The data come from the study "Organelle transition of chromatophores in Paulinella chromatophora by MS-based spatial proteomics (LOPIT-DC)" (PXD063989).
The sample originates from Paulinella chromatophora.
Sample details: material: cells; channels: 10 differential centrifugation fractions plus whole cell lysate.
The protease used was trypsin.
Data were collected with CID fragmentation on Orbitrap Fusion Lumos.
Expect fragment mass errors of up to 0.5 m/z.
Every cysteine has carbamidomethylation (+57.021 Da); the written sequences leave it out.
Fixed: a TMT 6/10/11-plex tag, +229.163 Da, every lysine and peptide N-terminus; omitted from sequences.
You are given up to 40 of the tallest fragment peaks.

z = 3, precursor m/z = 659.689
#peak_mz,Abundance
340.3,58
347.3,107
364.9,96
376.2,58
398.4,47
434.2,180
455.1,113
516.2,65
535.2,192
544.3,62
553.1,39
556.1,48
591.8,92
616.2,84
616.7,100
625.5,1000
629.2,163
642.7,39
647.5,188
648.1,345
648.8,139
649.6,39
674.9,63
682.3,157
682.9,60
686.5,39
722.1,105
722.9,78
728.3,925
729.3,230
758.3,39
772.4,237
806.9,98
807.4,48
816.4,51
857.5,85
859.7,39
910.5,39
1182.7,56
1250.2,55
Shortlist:
1) DNGLVPIEDLFTSTAR	99%
Mods: only the fixed ones
Chemical formula: C84[13C]4H142N21[15N]O29
Matched intensity: 76%
Backbone bonds with an ion: 8 of 15
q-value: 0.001
Measured neutral mass: 1976.045 Da
Residues the ladder does not order: D1-G3, P6-D9, T14-R16
Labelled peaks: 347.3 [y3], 364.9 [b5²⁺], 398.4 [y7²⁺], 434.2 [y4], 516.2 [b3], 535.2 [y5], 591.8 [b9²⁺], 616.2 [y11-H2O²⁺], 625.5 [y11²⁺], 629.2 [b4], 648.1 [b10²⁺], 674.9 [y12²⁺], 682.3 [y6], 722.1 [b11²⁺], 728.3 [b5], 729.3 [b5+i], 772.4 [b12²⁺], 806.9 [b13-H2O²⁺], 857.5 [b14-H2O²⁺], 1182.7 [b9]